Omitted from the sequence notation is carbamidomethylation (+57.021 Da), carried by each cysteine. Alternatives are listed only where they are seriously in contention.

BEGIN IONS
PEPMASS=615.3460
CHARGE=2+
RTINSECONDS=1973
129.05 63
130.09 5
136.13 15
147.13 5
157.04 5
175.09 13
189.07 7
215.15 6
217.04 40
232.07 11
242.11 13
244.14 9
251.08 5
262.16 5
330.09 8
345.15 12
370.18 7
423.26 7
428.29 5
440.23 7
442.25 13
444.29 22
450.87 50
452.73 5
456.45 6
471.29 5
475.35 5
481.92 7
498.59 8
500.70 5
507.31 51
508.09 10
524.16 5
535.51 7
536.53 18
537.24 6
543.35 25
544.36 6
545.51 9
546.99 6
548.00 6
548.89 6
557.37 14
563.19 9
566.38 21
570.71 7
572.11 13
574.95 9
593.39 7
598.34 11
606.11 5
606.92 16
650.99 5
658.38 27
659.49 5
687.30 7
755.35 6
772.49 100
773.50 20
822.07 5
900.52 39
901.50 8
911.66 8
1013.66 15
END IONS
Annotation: 157.04: y1-H2O; 175.09: y1; 189.07: a2; 215.15: y2-NH3; 217.04: b2; 232.07: y2; 330.09: b3; 345.15: y3; 440.23: b4-H2O; 444.29: y4; 450.87: y8^2; 507.31: y9^2; 543.35: y5; 572.11: y10^2 or b5; 658.38: y6; 659.49: y6 isotope; 687.30: b6; 755.35: y7-NH3; 772.49: y7; 773.50: y7 isotope; 900.52: y8; 901.50: y8 isotope; 1013.66: y9
Possible peptides:
1) SEIKNDVVLGR [99%]
Mods: none | Formula: C52H92N16O18 | Calculated monoisotopic mass: 1228.6776 Da | Bonds covered: 9 of 10 | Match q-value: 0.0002 | Measured neutral mass: 1228.677 Da

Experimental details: The study covers Rhizobium sp. Leaf68 and Sphingomonas sp. Leaf257. Protein cleavage by trypsin. Instrument = Orbitrap Fusion; fragmentation = HCD. Fragment m/z values are accurate only to about 0.5.